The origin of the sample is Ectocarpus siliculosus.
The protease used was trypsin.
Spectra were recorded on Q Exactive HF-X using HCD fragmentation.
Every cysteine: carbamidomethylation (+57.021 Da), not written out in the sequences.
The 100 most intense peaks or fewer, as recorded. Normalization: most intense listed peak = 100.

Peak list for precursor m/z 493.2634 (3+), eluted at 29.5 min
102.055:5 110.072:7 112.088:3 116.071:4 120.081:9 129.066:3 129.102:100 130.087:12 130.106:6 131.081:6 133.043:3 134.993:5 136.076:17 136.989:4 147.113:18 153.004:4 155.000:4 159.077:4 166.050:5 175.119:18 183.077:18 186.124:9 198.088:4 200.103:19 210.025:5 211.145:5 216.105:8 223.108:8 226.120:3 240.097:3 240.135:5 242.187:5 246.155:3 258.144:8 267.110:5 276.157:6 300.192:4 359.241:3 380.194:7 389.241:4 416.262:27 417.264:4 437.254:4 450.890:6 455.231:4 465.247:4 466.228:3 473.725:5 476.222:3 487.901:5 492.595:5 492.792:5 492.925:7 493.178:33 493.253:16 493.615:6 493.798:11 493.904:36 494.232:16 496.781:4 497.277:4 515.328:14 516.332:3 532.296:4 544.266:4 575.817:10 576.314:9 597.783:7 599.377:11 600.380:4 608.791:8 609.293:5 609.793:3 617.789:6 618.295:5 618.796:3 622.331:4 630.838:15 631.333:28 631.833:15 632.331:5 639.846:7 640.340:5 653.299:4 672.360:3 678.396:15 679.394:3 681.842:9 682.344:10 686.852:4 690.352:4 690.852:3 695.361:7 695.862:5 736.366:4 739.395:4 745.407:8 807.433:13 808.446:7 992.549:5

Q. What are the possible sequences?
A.
  AQQSAGKEYVGLAR (0.99)

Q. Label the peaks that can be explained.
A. 102.055 -> immonium E; 112.088 -> immonium R-NH3; 136.076 -> immonium Y; 175.119 -> y1; 183.077 -> b2-NH3; 200.103 -> b2; 246.155 -> y2; 359.241 -> y3; 416.262 -> y4; 417.264 -> y4 iso1; 473.725 -> b9-NH3²⁺; 496.781 -> y9²⁺; 515.328 -> y5; 516.332 -> y5 iso1; 532.296 -> y10²⁺; 575.817 -> y11²⁺; 576.314 -> y11²⁺ iso1; 630.838 -> y12-H2O²⁺; 631.333 -> y12-NH3²⁺; 631.833 -> y12-NH3²⁺ iso1; 632.331 -> y12-NH3²⁺ iso2; 639.846 -> y12²⁺; 678.396 -> y6; 679.394 -> y6 iso1; 695.361 -> y13-NH3²⁺; 695.862 -> y13-NH3²⁺ iso1; 739.395 -> prec²⁺; 807.433 -> y7; 992.549 -> y9